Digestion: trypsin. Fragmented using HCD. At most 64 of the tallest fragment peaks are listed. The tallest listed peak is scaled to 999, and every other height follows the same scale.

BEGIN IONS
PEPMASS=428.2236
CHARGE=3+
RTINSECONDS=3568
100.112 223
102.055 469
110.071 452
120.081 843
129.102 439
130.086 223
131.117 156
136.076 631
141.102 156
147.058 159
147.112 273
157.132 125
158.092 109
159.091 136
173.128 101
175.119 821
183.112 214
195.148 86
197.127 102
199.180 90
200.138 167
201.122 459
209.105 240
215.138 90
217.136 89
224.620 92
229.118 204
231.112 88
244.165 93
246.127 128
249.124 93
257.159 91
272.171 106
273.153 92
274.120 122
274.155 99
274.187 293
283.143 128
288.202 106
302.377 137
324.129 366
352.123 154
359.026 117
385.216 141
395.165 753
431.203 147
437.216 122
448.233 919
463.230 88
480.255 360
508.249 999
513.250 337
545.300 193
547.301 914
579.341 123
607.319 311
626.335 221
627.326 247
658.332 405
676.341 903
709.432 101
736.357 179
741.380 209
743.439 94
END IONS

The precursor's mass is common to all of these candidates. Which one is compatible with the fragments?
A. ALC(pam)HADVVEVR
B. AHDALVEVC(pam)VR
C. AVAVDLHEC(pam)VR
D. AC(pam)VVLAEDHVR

Option B, AHDALVEVC(pam)VR.

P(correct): 90%
Annotated peaks: 102.055: imm(E) | 110.071: imm(H) | 158.092: y1-17 | 175.119: y1 | 201.122: internal VE-28 | 209.105: b2 | 224.620: y3^2+ | 229.118: internal VE | 246.127: internal VC(pam)-28 | 257.159: y2-17 | 274.120: internal VC(pam) | 274.155: y4^2+ | 274.187: y2 | 324.129: b3 | 395.165: b4 | 431.203: y3-17 | 437.216: internal HDAL | 448.233: y3 | 480.255: a5 | 508.249: b5 | 547.301: y4 | 607.319: b6 | 658.332: y5-18 | 676.341: y5 | 736.357: b7